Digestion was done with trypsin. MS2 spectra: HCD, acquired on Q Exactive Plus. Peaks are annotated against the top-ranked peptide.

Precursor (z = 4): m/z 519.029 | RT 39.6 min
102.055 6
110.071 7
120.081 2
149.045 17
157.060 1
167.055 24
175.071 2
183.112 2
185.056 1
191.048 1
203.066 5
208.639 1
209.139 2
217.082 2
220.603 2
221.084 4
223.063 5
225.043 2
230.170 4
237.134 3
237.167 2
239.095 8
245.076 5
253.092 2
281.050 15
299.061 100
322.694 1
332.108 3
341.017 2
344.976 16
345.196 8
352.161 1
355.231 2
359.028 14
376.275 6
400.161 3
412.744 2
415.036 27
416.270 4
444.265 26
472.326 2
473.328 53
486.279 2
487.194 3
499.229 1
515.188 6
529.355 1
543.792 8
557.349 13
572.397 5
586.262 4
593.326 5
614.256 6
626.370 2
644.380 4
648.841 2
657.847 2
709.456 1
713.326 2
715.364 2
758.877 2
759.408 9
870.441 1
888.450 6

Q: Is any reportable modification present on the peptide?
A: Yes. On the peptide: a TMT 6/10/11-plex tag on the N-terminus and a TMT 6/10/11-plex tag on K14.

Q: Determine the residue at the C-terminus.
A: K, that is, lysine.

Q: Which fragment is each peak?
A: 376.275 -> y1 +K[+229.1629], 473.328 -> y2 +P, 237.167 -> y2(2+), 572.397 -> y3 +V, 709.456 -> y4 +H, 355.231 -> y4(2+), 412.744 -> y5(2+) +D, 486.279 -> y6(2+) +F, 543.792 -> y7(2+) +D, 593.326 -> y8(2+) +V, 657.847 -> y9(2+) +E, 715.364 -> y10(2+) +D, 758.877 -> y11(2+) +S, 345.196 -> b1 +[+229.1629]-D, 444.265 -> b2 +V, 557.349 -> b3 +L, 644.380 -> b4 +S, 759.408 -> b5 +D, 888.450 -> b6 +E, 648.841 -> y9-18(2+), 626.370 -> b4-18, 870.441 -> b6-18, 416.270 -> a2, 529.355 -> a3, 332.108 -> int SDE, 352.161 -> int DHV, 400.161 -> int FDH, 499.229 -> int FDHV, 515.188 -> int DFDH, 102.055 -> immonium E, 110.071 -> immonium H, 120.081 -> immonium F, 230.170 -> intact tag

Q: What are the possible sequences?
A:
  [+229.1629]-DVLSDEVDFDHVPK[+229.1629] [0.99]

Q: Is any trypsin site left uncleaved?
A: None.

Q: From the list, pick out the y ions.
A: y1, y2, y3, y4, y5, y6, y7, y8, y9, y10 and y11.

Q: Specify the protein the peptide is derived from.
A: HlyD family efflux transporter periplasmic adaptor subunit (DQK91_13225, A0A6P1ZES9), residues 236 to 249.